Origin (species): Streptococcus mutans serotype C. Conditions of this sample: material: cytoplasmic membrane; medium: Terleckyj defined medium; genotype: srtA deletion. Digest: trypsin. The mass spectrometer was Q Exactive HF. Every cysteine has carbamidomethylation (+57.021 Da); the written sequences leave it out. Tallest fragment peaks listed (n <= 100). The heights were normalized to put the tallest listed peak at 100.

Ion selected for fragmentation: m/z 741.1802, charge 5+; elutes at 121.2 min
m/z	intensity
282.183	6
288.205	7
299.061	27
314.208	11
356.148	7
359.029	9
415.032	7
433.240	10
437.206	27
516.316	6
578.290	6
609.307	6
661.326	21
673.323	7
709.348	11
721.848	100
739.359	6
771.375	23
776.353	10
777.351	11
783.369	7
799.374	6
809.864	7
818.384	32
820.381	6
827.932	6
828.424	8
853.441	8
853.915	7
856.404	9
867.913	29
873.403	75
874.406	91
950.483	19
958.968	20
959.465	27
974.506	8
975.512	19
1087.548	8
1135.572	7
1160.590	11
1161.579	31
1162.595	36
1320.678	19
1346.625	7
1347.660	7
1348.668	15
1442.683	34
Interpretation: DKNLEGSDYREGLSAVLSILVPEEHLQFEGQTK
Confidence: 90%
Precursor error: +1.7 ppm | Intensity explained: 43% | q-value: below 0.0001 | From protein: DNA topoisomerase 4 subunit B (parE, A0AAX1K4A9) | Neutral mass: 3700.865 Da | Residues the ladder does not order: D1-L13, S14-A15, L17-I19, L26-Q27, F28-E29, G30-K33
Peak annotations: [(314.208, "internal LSI"), (433.240, "y(4)"), (673.323, "y(11)++"), (709.348, "y(6)"), (721.848, "y(12)++"), (739.359, "b(13)++"), (771.375, "y(13)++"), (809.864, "b(15)-NH3++"), (818.384, "b(15)++"), (820.381, "y(7)-NH3"), (827.932, "y(14)++"), (867.913, "b(16)++"), (950.483, "y(8)"), (958.968, "b(18)-H2O++"), (959.465, "b(18)-NH3++"), (975.512, "y(17)-H2O++"), (1087.548, "y(9)"), (1442.683, "y(12)")]
Another precursor seems to contribute: DFRPLLMTWWPDQETQR, charge 3, m/z 740.36; its peaks: y(5) 661.326, y(6) 776.353, y(7) 873.403, b(8) 974.506, b(9) 1160.590